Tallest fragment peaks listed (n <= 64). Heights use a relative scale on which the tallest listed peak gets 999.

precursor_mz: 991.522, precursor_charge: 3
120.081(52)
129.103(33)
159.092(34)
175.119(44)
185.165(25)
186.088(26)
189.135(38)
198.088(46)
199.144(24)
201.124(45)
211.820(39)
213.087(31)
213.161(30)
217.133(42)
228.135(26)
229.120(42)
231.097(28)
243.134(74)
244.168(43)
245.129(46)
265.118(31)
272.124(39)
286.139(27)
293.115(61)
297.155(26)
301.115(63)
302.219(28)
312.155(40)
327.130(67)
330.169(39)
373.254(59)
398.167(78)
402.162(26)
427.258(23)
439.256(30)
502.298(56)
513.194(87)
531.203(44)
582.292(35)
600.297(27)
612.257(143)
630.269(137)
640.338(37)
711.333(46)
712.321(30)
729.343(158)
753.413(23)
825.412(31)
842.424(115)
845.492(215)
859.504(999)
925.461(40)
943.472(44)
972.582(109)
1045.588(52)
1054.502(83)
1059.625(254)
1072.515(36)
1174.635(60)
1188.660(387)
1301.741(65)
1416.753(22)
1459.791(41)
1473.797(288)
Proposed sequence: ETNADVVITEIGGTVGDIESLPFLEAIR(+14.02)
Match probability: 80%
Competing matches: ETNADVVITEIGGTVGDIESLPFLE(+14.02)AIR - 10%
Localization is not certain.
Source protein: CTP synthase (pyrG, P13242)
Taxon: Bacillus subtilis
Peak assignments, assuming the first: 859.504 y7; 1188.660 y10; 1473.797 y13; 1059.625 y9; 729.343 b7; 612.257 b6-H2O; 630.269 b6; 842.424 b8; 972.582 y8; 513.194 b5-H2O; 1054.502 b10-H2O; 398.167 b4-H2O; 243.134 int. EI; 327.130 b3-H2O; 1301.741 y11; 301.115 int. NAD; 373.254 y3; 502.298 y4; 120.081 immonium F; 711.333 b7-H2O; 245.129 int. PF; 201.124 int. TV; 943.472 b9; 531.203 b5; 217.133 int. PF-CO; 229.120 int. DI; 925.461 b9-H2O; 272.124 int. VGD; 189.135 y1; 1072.515 b10; 213.087 b2-H2O; 712.321 b7-NH3; 213.161 int. VI; 231.097 b2; 302.219 y2; 286.139 int. ADV; 228.135 int. IGG; 402.162 int. TNAD; 186.088 int. NA; 185.165 int. VI-CO; 199.144 int. VV; 427.258 int. DVVI; 1416.753 y12

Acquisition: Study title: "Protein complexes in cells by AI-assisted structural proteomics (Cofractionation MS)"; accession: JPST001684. This sample is of Bacillus subtilis subsp. subtilis str. 168 origin. Sample details: strain: 168. Protease used: trypsin. Instrument used: Q Exactive.